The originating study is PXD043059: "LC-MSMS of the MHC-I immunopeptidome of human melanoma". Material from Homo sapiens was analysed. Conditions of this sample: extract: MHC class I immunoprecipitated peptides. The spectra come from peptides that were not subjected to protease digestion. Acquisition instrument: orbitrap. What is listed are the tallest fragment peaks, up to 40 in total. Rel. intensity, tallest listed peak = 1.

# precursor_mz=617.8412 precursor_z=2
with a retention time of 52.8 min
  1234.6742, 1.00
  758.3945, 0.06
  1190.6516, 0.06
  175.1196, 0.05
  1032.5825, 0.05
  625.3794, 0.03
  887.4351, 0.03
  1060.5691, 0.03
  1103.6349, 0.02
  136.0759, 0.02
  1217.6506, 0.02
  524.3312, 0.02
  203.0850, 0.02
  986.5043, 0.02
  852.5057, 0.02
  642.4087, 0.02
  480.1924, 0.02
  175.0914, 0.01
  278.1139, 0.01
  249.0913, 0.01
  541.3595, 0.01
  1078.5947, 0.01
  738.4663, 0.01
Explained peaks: 175.12 = y1 | 541.36 = y4 | 642.41 = y5 | 1103.63 = y9 | 203.09 = b2 | 480.19 = b4 | 1060.57 = b9 | 524.33 = y4-NH3 | 625.38 = y5-NH3 | 738.47 = y6-NH3 | 852.51 = y7-NH3 | 887.44 = b8-NH3 | 175.09 = a2 | 1234.67 = parent | 136.08 = Y immonium
Potential peptides:
1. MAYNITPLRR (99%)
PTMs: none; Chemical formula: C54H91N17O14S; Calculated mass: 1233.6652 Da; Share of listed intensity explained: 84%; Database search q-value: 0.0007; Source protein: Cold shock domain-containing protein E1 (CSDE1, O75534); Position in protein: 666-675; Species: Homo sapiens; Order not fixed by the main ion series: Y3-N4, P7-R9